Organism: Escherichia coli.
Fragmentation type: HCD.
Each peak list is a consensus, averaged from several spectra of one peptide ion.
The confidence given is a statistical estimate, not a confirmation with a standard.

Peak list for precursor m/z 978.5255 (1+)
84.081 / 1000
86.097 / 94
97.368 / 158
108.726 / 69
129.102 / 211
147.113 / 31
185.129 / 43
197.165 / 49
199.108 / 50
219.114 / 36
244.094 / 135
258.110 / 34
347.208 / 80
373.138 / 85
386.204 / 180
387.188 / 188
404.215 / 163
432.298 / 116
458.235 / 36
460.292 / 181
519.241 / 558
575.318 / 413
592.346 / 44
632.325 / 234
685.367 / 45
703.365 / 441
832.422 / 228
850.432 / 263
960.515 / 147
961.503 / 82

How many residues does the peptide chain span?
Peptide length = 8 residues.

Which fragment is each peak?
y1 +K 147.113; y3 +QE 404.215; y4 +D 519.241; y5 +I 632.325; y7 +FA 850.432; b3 +KFA 347.208; b4 +I 460.292; b5 +D 575.318; b7 +QE 832.422; y1-H2O 129.102; y3-H2O 386.204; b6-H2O 685.367; a4 432.298; precursor-H2O 960.515; precursor-NH3 961.503; internal-AI 185.129; internal-FA 219.114; internal-DQ 244.094; internal-QE 258.110; internal-DQE 373.138; Imm-K-NH3 84.081; Imm-L/I 86.097

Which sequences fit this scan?
  KFAIDQEK [99%]

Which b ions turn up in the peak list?
b3, b4, b5 and b7.

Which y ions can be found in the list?
y1, y3, y4, y5 and y7.

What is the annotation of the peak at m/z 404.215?
The signal at m/z 404.215 corresponds to y3, namely the last 3 residues (QEK), charge 1+.

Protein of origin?
Transaldolase B (talB, P0A870), residues 301 to 308.